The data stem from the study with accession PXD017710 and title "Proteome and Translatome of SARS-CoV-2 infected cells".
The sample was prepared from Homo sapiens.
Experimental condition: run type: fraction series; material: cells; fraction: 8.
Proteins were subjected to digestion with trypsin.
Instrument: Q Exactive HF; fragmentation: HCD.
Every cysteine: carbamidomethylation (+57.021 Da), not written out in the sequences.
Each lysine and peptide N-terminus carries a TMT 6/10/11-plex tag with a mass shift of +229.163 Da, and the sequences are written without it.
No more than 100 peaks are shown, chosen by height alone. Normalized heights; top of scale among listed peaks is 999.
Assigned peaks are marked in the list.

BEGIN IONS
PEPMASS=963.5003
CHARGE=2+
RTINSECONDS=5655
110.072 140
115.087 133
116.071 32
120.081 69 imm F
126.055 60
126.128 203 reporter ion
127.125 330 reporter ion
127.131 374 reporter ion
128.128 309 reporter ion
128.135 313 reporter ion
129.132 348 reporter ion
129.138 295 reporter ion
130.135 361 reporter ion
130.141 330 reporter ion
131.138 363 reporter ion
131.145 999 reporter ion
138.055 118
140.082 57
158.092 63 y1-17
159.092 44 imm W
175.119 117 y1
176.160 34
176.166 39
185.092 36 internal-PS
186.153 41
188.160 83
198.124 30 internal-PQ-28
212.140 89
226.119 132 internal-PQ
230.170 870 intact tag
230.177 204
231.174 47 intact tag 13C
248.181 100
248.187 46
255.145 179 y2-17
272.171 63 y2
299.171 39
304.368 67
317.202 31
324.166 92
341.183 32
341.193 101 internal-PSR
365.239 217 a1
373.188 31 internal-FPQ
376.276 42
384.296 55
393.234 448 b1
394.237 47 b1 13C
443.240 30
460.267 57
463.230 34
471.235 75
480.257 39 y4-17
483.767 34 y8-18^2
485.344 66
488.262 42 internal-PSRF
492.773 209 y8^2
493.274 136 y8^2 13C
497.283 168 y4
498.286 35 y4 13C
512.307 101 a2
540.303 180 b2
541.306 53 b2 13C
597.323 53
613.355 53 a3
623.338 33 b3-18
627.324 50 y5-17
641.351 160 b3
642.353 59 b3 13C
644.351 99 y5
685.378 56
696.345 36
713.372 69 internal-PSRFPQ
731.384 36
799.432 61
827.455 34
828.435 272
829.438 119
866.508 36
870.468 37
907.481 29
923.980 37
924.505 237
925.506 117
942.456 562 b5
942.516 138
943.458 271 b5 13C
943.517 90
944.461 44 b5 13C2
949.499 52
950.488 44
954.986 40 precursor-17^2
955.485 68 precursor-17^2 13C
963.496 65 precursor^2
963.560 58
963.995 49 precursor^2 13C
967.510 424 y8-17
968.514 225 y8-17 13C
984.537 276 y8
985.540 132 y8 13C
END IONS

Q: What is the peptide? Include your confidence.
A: YFTWDPSRFPQPR (99%)

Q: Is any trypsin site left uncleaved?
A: Missed cleavage count: 1; located after R8.

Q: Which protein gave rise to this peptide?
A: Neutral alpha-glucosidase AB (GANAB, Q14697), residues 438 to 450.

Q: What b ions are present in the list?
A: b1, b2, b3 and b5.

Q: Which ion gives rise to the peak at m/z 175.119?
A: m/z 175.119 is y1: the last residue (R), charge 1+.